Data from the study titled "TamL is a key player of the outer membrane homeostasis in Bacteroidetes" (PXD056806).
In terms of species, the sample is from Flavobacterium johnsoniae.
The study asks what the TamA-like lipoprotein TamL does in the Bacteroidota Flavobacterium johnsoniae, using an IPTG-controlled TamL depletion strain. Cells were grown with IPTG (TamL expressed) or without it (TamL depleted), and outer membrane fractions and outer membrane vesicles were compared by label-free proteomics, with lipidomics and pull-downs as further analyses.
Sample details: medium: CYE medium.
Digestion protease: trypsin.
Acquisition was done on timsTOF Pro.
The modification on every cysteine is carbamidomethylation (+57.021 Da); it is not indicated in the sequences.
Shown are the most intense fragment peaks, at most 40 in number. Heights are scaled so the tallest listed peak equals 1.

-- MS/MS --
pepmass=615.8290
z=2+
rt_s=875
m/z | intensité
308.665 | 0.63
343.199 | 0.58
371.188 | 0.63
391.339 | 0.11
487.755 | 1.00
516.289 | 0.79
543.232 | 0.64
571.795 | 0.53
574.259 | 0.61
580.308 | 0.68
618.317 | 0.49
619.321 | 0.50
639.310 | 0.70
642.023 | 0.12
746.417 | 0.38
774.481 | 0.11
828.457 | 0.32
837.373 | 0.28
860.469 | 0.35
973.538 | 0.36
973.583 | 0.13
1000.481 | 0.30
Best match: AEGINKNDLTR
Chance of being right: 0.99
Modified residues: none; Mass error: +5.7 ppm; Intensity explained: 39%; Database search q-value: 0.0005; Species: Flavobacterium johnsoniae; Precursor neutral mass: 1229.643 Da; Order not fixed by the main ion series: E2-G3, N7-R11
Peak labels:
y5: 618.317
y6: 746.417
y7: 860.469
y8: 973.538
y10++: 580.308
b4: 371.188
y10-NH3++: 571.795
a4: 343.199